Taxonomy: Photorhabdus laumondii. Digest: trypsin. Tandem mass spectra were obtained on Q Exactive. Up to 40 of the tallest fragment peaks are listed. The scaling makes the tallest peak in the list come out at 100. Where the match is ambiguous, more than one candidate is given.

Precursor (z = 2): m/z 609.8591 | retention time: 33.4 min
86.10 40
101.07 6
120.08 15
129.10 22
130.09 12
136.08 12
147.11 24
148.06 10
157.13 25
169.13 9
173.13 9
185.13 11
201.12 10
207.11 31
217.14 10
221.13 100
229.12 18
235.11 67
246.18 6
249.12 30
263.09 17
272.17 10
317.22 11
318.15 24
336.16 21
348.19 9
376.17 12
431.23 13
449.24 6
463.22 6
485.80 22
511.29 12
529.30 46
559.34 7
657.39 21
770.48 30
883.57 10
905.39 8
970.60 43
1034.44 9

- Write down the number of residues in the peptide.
  11 residues long.

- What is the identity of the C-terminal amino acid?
  Lysine, i.e. K.

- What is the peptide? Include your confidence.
  1. TFSIIKPN(+0.98)AVK | highly likely

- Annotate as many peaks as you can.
  86.10 = immonium L/I, 120.08 = immonium F, 129.10 = y1-H2O, 130.09 = y1-NH3, 147.11 = y1, 173.13 = int SI-CO, 201.12 = int SI, 207.11 = int FS-CO, 221.13 = a2, 235.11 = int FS, 246.18 = y2, 249.12 = b2, 317.22 = y3, 318.15 = b3-H2O, 336.16 = b3, 348.19 = int FSI, 431.23 = b4-H2O, 449.24 = b4, 485.80 = y9(2+), 529.30 = y5, 559.34 = y10(2+), 657.39 = y6, 770.48 = y7, 883.57 = y8, 970.60 = y9

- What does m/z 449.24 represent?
  What appears at m/z 449.24 is b4, namely the first 4 residues (TFSI), charge 1+.

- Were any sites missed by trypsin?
  None present.